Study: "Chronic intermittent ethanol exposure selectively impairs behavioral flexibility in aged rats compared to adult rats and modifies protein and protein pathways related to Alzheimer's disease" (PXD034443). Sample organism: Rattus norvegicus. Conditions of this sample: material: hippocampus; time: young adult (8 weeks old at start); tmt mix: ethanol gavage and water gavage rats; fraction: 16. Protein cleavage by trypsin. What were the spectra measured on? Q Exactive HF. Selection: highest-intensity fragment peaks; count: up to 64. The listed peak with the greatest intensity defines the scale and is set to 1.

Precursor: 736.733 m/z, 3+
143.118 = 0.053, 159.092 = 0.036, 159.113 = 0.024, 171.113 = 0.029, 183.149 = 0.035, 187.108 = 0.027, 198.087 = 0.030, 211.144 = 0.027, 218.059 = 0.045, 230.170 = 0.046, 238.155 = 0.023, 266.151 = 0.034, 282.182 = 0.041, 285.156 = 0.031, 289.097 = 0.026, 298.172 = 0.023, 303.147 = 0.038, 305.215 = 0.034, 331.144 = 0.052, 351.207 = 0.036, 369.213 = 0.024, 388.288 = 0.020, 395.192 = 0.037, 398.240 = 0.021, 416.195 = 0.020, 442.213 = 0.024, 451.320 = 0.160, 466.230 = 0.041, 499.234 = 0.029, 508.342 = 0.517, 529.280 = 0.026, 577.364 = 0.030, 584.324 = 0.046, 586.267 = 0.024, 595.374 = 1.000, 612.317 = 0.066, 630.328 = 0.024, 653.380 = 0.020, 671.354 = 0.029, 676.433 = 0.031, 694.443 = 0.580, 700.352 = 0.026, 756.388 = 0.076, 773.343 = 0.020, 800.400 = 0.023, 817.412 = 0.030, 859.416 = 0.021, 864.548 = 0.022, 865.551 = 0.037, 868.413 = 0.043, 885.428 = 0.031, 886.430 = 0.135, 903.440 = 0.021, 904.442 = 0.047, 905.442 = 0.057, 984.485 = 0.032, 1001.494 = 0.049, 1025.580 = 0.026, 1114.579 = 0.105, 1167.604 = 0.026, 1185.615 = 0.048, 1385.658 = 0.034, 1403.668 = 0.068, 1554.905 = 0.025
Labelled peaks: y(1) 451.320; y(2) 508.342; y(3) 595.374; y(4) 694.443; y(6) 864.548; y(10)^2+ 653.380; b(2) 171.113; b(5) 398.240; b(6) 529.280; b(7) 630.328; b(9) 903.440; y(3)-H2O 577.364; y(4)-H2O 676.433; b(7)-H2O 612.317; b(9)-H2O 885.428; a(2) 143.118; internal VS-CO 159.113; internal PL-CO 183.149; internal VS 187.108; internal PL 211.144; internal C(cam)G 218.059; internal PLA 282.182; internal GVGA 285.156; internal AC(cam)G 289.097; internal C(cam)GI 331.144; internal SPLA 369.213; internal PLAC(cam) 442.213; internal PLAC(cam)G 499.234; Imm-W 159.092; cleaved tag 305.215
Possible identities: {"IGVGAMTWSPLAC(cam)GIVSGK(tmtpro)": "very high"}
Formula: C92[13C]7H163N23[15N]2O27S2 | Monoisotopic mass: 2207.1767 Da | Backbone bonds with an ion: 10 of 18 | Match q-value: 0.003 | Organism: Rattus norvegicus